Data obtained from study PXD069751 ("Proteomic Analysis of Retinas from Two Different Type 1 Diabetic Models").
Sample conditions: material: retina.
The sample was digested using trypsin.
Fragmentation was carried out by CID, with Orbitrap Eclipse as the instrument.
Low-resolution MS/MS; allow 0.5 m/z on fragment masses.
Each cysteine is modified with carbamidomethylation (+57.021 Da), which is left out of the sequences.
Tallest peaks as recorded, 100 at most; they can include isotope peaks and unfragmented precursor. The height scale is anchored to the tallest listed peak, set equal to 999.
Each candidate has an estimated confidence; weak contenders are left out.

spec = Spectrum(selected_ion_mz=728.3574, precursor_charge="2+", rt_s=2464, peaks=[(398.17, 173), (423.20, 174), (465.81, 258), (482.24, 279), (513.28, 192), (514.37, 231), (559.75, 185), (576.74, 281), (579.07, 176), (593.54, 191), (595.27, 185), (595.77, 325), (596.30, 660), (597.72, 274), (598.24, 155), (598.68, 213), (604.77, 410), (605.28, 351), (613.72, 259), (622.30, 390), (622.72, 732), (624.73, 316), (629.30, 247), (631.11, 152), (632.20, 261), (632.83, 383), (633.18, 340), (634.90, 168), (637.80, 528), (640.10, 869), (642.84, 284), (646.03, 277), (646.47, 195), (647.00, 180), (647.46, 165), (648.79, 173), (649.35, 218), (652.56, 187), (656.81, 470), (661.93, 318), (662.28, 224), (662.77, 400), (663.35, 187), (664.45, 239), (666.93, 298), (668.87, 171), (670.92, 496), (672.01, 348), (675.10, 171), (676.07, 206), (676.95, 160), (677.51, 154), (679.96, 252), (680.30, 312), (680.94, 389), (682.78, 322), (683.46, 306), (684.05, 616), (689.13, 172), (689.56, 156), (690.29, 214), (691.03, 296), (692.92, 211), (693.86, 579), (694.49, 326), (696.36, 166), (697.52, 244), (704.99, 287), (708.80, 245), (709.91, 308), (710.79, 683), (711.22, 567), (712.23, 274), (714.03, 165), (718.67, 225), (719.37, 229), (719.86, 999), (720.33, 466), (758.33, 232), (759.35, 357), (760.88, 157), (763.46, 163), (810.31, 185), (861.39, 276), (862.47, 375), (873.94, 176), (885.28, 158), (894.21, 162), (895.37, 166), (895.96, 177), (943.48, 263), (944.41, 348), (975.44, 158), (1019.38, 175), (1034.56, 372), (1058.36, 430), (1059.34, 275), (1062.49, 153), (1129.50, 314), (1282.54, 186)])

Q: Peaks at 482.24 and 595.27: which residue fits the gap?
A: For a gap of 113.03, the match is leucine or isoleucine (L/I), with residue mass 113.08.

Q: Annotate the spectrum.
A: 482.24 y3, 595.27 y4, 758.33 y5, 943.48 y7, 1058.36 y8, 1129.50 y9, 622.30 y10++, 398.17 b4, 513.28 b5, 861.39 b8, 719.37 precursor-H2O++, 1059.34 y8 13C

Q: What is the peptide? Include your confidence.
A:
1. LVNADGQYLFCR (99%)

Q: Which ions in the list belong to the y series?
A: y3, y4, y5, y7, y8, y9 and y10.

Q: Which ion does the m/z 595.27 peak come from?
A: mz=595.27; ion=y4; description=the last 4 residues (LFCR), charge 1+

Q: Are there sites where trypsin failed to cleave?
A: There are none.